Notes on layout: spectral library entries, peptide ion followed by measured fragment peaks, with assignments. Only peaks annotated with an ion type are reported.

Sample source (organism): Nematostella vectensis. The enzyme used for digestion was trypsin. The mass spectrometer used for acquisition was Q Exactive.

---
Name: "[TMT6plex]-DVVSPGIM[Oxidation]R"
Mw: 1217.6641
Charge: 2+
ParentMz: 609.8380
mz: [112.087, 158.092, 175.118, 230.169, 345.195, 416.269, 444.264, 515.337, 525.312, 543.331, 602.369, 612.346, 630.363, 711.412, 784.436, 810.479, 869.525, 897.520]
rel_int: [19, 20, 100, 77, 84, 34, 52, 19, 27, 63, 12, 35, 86, 36, 76, 65, 53, 37]
ann: ["immonium R-NH3", "y1-NH3", "y1", "intact tag", "b1", "a2", "b2", "a3", "y5-CH4SO", "b3", "a4", "y6-CH4SO", "b4", "y7-CH4SO", "b6", "y8-CH4SO", "a7", "b7"]
Probability: 99%

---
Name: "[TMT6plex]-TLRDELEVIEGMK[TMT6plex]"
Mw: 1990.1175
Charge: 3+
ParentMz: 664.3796
mz: [102.055, 104.053, 185.164, 213.159, 215.138, 230.169, 243.133, 300.154, 331.216, 376.274, 444.300, 507.314, 564.335, 600.401, 675.367, 693.377, 698.400, 715.427, 806.461, 816.475, 827.443, 844.469, 905.529, 929.558, 940.527, 957.553, 1034.571, 1058.601, 1069.570, 1086.595, 1147.657, 1157.668, 1168.637, 1185.664, 1270.752, 1298.748, 1399.793, 1427.788, 1484.810]
rel_int: [15, 6, 6, 3, 6, 38, 8, 3, 3, 38, 2, 16, 69, 6, 10, 55, 5, 22, 25, 12, 15, 24, 9, 5, 7, 11, 4, 29, 13, 100, 2, 21, 4, 54, 6, 20, 5, 19, 11]
ann: ["immonium E", "immonium M", "internal VI-CO", "internal VI", "internal EL-CO", "intact tag", "internal EL", "internal IEG", "b1", "y1", "b2", "y2", "y3", "b3", "y4-H2O", "y4", "b4-NH3", "b4", "y5", "a5", "b5-NH3", "b5", "y6", "a6", "b6-NH3", "b6", "y7", "a7", "b7-NH3", "b7", "y8", "a8", "b8-NH3", "b8", "a9", "b9", "a10", "b10", "b11"]
Probability: 99%

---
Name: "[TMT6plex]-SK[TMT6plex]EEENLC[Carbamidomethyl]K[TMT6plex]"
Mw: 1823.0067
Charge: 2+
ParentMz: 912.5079
mz: [230.169, 317.201, 376.274, 536.304, 588.316, 649.388, 674.456, 754.408, 763.429, 803.499, 932.543, 1021.512, 1061.582, 1150.554, 1175.627, 1260.717, 1288.711, 1420.740, 1448.741, 1507.814]
rel_int: [100, 6, 25, 20, 6, 7, 9, 7, 17, 10, 13, 12, 16, 7, 18, 5, 16, 4, 9, 4]
ann: ["intact tag", "b1", "y1", "y2", "b6(2+)", "y3", "b2", "y8(2+)", "y4", "b3", "b4", "y6", "b5", "y7", "b6", "a7", "b7", "a8", "b8", "y8"]
Probability: 99%

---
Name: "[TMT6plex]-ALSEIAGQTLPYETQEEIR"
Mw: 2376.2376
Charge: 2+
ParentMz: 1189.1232
mz: [112.087, 136.075, 158.092, 175.118, 230.169, 273.211, 288.201, 301.206, 386.295, 390.164, 414.289, 417.244, 473.326, 501.321, 546.286, 602.369, 612.351, 630.363, 715.451, 743.447, 775.390, 814.483, 871.505, 904.429, 971.568, 999.562, 1067.490, 1082.599, 1100.610, 1147.528, 1164.548, 1185.693, 1195.682, 1213.694, 1277.631, 1378.676, 1489.709, 1506.734, 1563.756, 1634.795, 1747.880, 1876.913, 1963.954, 2077.024]
rel_int: [4, 7, 6, 42, 64, 22, 33, 66, 14, 8, 42, 12, 5, 30, 4, 21, 7, 100, 16, 62, 23, 43, 20, 6, 6, 32, 5, 8, 30, 7, 78, 5, 18, 24, 20, 26, 5, 8, 45, 49, 21, 6, 19, 9]
ann: ["immonium R-NH3", "immonium Y", "y1-NH3", "y1", "intact tag", "a1", "y2", "b1", "a2", "internal PYE", "b2", "y3", "a3", "b3", "y4", "a4", "b4-H2O", "b4", "a5", "b5", "y6", "b6", "b7", "y7", "a8", "b8", "y8", "b9-H2O", "b9", "y9-NH3", "y9", "a10", "b10-H2O", "b10", "y10", "y11", "y12-NH3", "y12", "y13", "y14", "y15", "y16", "y17", "y18"]
Probability: 99%

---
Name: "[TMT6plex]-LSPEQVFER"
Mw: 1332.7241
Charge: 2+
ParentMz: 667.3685
mz: [101.071, 102.055, 112.087, 120.080, 158.092, 175.118, 227.101, 230.169, 249.122, 277.117, 287.133, 315.258, 343.253, 355.159, 402.289, 430.285, 434.202, 442.192, 451.228, 454.227, 628.383, 656.378, 678.354, 756.441, 784.436, 855.508, 883.504, 887.421, 904.448, 991.480, 1030.571]
rel_int: [10, 5, 11, 32, 13, 100, 6, 93, 5, 8, 8, 28, 41, 13, 9, 40, 11, 6, 6, 5, 5, 28, 19, 8, 46, 8, 26, 4, 37, 46, 9]
ann: ["immonium Q", "immonium E", "immonium R-NH3", "immonium F", "y1-NH3", "y1", "internal PE", "intact tag", "internal FE-CO", "internal FE", "y2-NH3", "a1", "b1", "internal PEQ", "a2", "b2", "y3-NH3", "internal SPEQ", "y3", "internal PEQV", "a4", "b4", "y5", "a5", "b5", "a6", "b6", "y7-NH3", "y7", "y8", "b7"]
Probability: 99%

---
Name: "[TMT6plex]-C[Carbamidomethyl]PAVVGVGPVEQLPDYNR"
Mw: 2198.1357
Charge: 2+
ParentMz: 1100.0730
mz: [112.087, 136.075, 169.096, 175.118, 213.086, 230.169, 268.164, 272.134, 289.160, 362.204, 390.199, 424.254, 435.196, 452.223, 487.250, 530.293, 558.288, 629.361, 647.276, 657.356, 664.302, 756.425, 777.385, 813.446, 884.520, 905.442, 912.514, 969.536, 1230.607, 1287.626, 1386.690, 1443.716, 1542.783, 1809.943]
rel_int: [4, 5, 15, 21, 5, 70, 11, 5, 4, 59, 100, 5, 5, 57, 4, 10, 36, 16, 8, 43, 19, 23, 5, 22, 6, 10, 15, 9, 7, 17, 4, 19, 13, 12]
ann: ["immonium R-NH3", "immonium Y", "internal PA", "y1", "internal PD", "intact tag", "internal PAV", "y2-NH3", "y2", "a1", "b1", "internal PAVVG", "y3-NH3", "y3", "b2", "a3", "b3", "a4", "y5-NH3", "b4", "y5", "b5", "y6", "b6", "a7", "y7", "b7", "b8", "y10", "y11", "y12", "y13", "y14", "y17"]
Probability: 99%